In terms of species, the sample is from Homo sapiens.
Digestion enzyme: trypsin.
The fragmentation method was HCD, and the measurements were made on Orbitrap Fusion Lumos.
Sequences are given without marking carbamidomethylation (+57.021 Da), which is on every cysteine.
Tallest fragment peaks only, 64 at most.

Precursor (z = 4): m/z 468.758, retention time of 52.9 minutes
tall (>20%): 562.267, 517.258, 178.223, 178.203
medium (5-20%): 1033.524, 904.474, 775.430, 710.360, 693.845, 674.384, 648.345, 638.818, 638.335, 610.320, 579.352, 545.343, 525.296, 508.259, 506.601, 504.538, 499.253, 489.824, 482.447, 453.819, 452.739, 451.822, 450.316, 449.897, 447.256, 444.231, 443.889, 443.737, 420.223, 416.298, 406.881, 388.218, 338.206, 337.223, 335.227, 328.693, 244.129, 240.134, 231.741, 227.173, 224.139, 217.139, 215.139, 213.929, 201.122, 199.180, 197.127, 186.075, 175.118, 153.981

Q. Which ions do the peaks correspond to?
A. 175.118 (y1) | 416.298 (y3) | 545.343 (y4) | 674.384 (y5) | 775.430 (y6) | 388.218 (y6²⁺) | 904.474 (y7) | 452.739 (y7²⁺) | 1033.524 (y8) | 517.258 (y8²⁺) | 638.335 (y9²⁺) | 506.601 (y11³⁺) | 328.693 (y5-H2O²⁺) | 443.737 (y7-H2O²⁺) | 444.231 (y7-NH3²⁺) | 508.259 (y8-H2O²⁺) | 693.845 (y10-H2O²⁺) | 224.139 (b2-H2O) | 337.223 (b3-H2O) | 338.206 (b3-NH3) | 450.316 (b4-H2O) | 579.352 (b5-H2O)

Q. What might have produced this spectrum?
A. QIILEK(gg)EETEELKR - 0.99

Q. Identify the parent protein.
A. X-ray repair cross-complementing protein 6 (XRCC6, P12956), residues 326 to 339.

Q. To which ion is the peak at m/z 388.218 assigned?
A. m/z 388.218 is identified as y6²⁺, representing the last 6 residues (TEELKR), charge 2+.

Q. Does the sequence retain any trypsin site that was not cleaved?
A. The missed-cleavage count is 1, with no cut after K13.